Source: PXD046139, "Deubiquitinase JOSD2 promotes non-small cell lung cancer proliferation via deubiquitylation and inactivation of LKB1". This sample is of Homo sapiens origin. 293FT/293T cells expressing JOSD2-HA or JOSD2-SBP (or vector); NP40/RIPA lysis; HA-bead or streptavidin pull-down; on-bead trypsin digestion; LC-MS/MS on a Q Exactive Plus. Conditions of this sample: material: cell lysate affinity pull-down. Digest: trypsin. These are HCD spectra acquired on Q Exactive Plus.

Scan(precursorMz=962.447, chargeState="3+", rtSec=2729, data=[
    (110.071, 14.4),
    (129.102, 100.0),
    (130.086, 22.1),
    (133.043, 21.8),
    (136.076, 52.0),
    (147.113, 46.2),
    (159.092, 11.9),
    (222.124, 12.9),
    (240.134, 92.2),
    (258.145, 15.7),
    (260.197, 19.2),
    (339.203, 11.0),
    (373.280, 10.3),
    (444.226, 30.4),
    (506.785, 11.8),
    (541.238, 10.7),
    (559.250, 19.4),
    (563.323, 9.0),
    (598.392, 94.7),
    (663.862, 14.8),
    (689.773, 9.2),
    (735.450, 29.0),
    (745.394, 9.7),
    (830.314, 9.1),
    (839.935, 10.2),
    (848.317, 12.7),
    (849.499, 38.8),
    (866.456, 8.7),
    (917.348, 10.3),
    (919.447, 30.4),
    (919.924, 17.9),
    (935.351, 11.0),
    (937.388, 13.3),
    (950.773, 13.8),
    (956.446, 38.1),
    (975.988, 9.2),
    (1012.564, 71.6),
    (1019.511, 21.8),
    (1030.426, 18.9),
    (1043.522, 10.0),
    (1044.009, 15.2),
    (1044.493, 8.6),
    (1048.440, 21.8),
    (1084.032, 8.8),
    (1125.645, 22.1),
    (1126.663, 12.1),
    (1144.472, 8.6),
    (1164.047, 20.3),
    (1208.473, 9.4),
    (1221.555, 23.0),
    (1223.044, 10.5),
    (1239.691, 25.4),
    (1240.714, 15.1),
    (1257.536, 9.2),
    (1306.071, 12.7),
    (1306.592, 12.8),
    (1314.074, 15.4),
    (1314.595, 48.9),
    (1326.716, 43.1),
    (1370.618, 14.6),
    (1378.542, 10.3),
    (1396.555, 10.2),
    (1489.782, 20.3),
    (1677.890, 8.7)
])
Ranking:
#1 EKWDC[Carbamidomethyl]ESIC[Carbamidomethyl]STYSNLYNHPQLIK: very high
Formula: C126H189N33O41S2 | Calculated mass: 2884.3160 Da | Explained intensity: 86% | Source protein: Protein LTV1 homolog (LTV1, Q96GA3) | Position in protein: 346-368 | Organism: Homo sapiens | Neutral mass: 2884.319 Da | Order not fixed by the main ion series: E1-K2, S10-T11, P19-Q20
Ion assignments:
147.113	y1+
260.197	y2+
373.280	y3+
598.392	y5+
735.450	y6+
849.499	y7+
1012.564	y8+
506.785	y8++
1125.645	y9+
563.323	y9++
1239.691	y10+
1326.716	y11+
663.862	y11++
1489.782	y12+
745.394	y12++
919.447	y15++
975.988	y16++
1019.511	y17++
1084.032	y18++
1164.047	y19++
1221.555	y20++
1314.595	y21++
258.145	b2+
444.226	b3+
559.250	b4+
848.317	b6+
935.351	b7+
1048.440	b8+
1208.473	b9+
1396.555	b11+
937.388	b15++
1144.472	b18++
129.102	y1-H2O+
130.086	y1-NH3+
1306.071	y21-NH3++
240.134	b2-H2O+
541.238	b4-H2O+
830.314	b6-H2O+
917.348	b7-H2O+
1030.426	b8-H2O+
1378.542	b11-H2O+
689.773	b11-H2O++
956.446	prec-H2O+++
339.203	internal-PQL
110.071	imm. H
133.043	imm. C(cam)
136.076	imm. Y
159.092	imm. W